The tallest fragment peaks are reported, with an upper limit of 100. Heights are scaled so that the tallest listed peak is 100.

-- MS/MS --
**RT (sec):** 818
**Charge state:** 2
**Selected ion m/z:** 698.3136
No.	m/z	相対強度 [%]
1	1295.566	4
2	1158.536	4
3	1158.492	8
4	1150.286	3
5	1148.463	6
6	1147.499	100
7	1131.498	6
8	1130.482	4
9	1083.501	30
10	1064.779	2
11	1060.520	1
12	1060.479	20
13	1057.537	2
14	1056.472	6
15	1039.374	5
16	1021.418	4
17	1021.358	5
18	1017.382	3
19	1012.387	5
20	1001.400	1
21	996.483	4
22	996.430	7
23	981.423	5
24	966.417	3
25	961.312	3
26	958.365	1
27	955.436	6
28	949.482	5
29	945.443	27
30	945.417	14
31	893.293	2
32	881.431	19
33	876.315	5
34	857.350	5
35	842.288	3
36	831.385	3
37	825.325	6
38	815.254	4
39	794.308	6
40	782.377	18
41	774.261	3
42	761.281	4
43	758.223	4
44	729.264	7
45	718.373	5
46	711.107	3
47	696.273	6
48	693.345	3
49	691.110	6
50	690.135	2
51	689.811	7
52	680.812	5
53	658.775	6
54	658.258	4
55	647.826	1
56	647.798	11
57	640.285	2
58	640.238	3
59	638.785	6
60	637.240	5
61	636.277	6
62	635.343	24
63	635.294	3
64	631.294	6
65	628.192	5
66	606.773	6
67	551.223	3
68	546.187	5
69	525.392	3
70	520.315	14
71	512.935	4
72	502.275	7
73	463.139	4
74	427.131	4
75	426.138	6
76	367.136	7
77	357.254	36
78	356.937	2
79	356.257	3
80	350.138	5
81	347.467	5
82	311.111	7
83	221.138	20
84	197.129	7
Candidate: TFSDYM[+15.9949]DYPLK
Confidence in the match: high
Mods: oxidation on M6 | Formula: C64H90N12O21S | Precursor error: +4.5 ppm | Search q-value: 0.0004 | Order taken from the database: P9-K11
Peak labels:
350.138	internal-FSD
357.254	y3
426.138	internal-DYM[+15.9949]
520.315	y4
635.343	y5
638.785	y10-H2O(2+)
647.798	y10(2+)
689.811	prec-NH3(2+)
761.281	b6
782.377	y6
876.315	b7
945.443	y7
1021.358	b8-H2O
1039.374	b8
1060.479	y8
1083.501	y9-CH4SO
1130.482	y9-NH3
1147.499	y9

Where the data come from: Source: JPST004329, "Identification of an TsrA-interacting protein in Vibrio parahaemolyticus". TsrA-His6 immobilised on Ni-NTA beads and incubated with V. parahaemolyticus lysate; bound proteins separated by SDS-PAGE, Coomassie stained, ~17 kDa band excised for LC-MS/MS protein identification. Conditions of this sample: organism: Vibrio parahaemolyticus; strain: RIMD2210633. The proteins underwent trypsin digestion.